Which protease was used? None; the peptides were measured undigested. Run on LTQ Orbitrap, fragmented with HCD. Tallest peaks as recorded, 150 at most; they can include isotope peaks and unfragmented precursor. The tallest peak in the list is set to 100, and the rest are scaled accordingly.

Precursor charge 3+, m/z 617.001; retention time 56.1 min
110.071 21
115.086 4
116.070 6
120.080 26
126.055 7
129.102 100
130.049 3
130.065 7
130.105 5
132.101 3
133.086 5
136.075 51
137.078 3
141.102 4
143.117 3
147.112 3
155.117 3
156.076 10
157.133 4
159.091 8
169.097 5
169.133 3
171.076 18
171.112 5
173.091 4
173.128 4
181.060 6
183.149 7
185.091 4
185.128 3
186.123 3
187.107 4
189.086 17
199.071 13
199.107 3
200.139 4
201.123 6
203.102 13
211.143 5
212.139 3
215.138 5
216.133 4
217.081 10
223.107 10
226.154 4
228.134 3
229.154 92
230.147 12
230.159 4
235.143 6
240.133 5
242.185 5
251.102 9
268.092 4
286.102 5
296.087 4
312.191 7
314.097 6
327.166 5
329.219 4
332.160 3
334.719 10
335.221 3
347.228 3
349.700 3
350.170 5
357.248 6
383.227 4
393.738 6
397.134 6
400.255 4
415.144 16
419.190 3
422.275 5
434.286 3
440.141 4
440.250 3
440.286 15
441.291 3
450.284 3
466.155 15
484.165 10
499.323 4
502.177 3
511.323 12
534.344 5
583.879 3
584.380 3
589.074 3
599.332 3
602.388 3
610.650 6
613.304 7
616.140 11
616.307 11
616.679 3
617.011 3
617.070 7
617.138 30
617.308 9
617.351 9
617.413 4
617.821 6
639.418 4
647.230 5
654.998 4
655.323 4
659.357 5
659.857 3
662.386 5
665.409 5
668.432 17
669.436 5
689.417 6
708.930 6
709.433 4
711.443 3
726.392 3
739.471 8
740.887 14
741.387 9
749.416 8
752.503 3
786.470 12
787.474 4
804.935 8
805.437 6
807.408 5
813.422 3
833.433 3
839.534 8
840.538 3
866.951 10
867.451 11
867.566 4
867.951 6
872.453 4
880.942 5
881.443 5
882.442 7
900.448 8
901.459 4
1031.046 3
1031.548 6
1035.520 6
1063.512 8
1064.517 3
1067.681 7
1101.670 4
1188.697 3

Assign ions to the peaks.
- 132.101: y1
- 229.154: y2
- 357.248: y3
- 668.432: y6
- 334.719: y6++
- 739.471: y7
- 867.566: y8
- 434.286: y8++
- 1067.681: y10
- 534.344: y10++
- 583.879: y11++
- 665.409: y12++
- 708.930: y13++
- 217.081: b2
- 211.143: y2-H2O
- 440.286: y4-H2O
- 199.071: b2-H2O
- 314.097: b3-H2O
- 415.144: b4-H2O
- 502.177: b5-H2O
- 189.086: a2
- 312.191: int PLT
- 329.219: int SLK
- 332.160: int SYV-H2O
- 350.170: int SYV
- 383.227: int APLT
- 400.255: int SLKA
- 136.075: immonium Y
- 137.078: immonium Y isotope
- 230.159: y2 isotope
- 335.221: y6++ isotope
- 441.291: y4-H2O isotope
- 584.380: y11++ isotope
- 669.436: y6 isotope
- 709.433: y13++ isotope

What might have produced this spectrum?
ESDTSYVSLKAPLTKPL
Match probability: 99%

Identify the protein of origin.
C-reactive protein (CRP, P02741), residues 32 to 48.

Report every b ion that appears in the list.
b2.